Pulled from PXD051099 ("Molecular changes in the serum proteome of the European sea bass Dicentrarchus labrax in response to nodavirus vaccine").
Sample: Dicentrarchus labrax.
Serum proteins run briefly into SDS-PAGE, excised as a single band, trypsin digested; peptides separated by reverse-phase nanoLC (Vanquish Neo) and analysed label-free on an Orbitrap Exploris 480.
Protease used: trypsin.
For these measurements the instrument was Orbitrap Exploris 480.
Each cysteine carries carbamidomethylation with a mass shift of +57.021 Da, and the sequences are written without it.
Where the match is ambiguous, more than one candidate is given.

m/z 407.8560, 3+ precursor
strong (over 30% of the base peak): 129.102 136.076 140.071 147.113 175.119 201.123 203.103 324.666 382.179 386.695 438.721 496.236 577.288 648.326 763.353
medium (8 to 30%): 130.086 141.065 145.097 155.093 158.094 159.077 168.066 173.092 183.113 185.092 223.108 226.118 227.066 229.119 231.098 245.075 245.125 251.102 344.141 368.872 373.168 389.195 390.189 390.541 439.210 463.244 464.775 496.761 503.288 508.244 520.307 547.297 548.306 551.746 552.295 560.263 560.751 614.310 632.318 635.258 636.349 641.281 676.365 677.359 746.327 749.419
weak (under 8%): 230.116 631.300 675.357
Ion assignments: 147.113 [y1 +K], 463.244 [y3 +CR], 577.288 [y4 +N], 648.326 [y5 +A], 324.666 [y5++], 763.353 [y6 +D], 382.179 [y6++], 438.721 [y7++ +L], 496.236 [y8++ +D], 560.751 [y9++ +E], 231.098 [b2 +TE], 129.102 [y1-H2O], 130.086 [y1-NH3], 560.263 [y4-NH3], 631.300 [y5-NH3], 746.327 [y6-NH3], 551.746 [y9-H2O++], 203.103 [a2], 201.123 [int(DL-CO)], 227.066 [int(ED-H2O)], 229.119 [int(DL)], 245.075 [int(ED)]
Ranked matches: {"TEDLDANCRK": "99%"}
Mods: only the fixed ones; Chemical formula: C47H80N16O20S; Explained intensity: 56%; Bonds covered: 8 of 9; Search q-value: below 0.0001; From protein: Integrin beta (LOC127368572, A0A8P4KS23); Protein positions: 527-536; Measured neutral mass: 1220.546 Da; Order not shown by the fragments: C8-R9